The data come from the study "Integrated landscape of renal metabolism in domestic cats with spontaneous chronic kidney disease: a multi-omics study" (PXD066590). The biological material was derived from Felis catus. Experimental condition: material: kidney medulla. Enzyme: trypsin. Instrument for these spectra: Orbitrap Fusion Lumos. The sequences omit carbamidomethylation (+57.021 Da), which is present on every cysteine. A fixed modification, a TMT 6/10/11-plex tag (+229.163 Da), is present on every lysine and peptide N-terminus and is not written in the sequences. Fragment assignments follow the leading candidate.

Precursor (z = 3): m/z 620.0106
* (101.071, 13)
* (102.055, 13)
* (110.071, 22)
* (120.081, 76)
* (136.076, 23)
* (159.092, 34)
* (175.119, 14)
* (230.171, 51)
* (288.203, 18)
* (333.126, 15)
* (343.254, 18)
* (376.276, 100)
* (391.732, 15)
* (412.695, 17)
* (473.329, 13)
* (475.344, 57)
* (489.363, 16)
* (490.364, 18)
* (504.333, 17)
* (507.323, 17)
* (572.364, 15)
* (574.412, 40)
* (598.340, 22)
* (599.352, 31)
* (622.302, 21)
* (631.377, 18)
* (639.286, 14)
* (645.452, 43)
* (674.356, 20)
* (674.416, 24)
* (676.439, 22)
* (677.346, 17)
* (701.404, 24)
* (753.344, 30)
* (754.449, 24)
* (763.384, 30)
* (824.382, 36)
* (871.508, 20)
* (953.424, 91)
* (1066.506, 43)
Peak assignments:
376.276: y1
475.344: y2
574.412: y3
645.452: y4
622.302: b3
753.344: b4
824.382: b5
953.424: b6
1066.506: b7
102.055: imm E
120.081: imm F
136.076: imm Y
230.171: whole tag
Best candidate: YDNMAELFAVVK
Probability: 0.99
Modified residues: only the fixed ones
Formula: C80[13C]8H138N16[15N]2O23S
Error: -0.7 ppm
Cleavages seen: 9 of 11
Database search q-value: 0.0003
Residues the ladder does not order: Y1-N3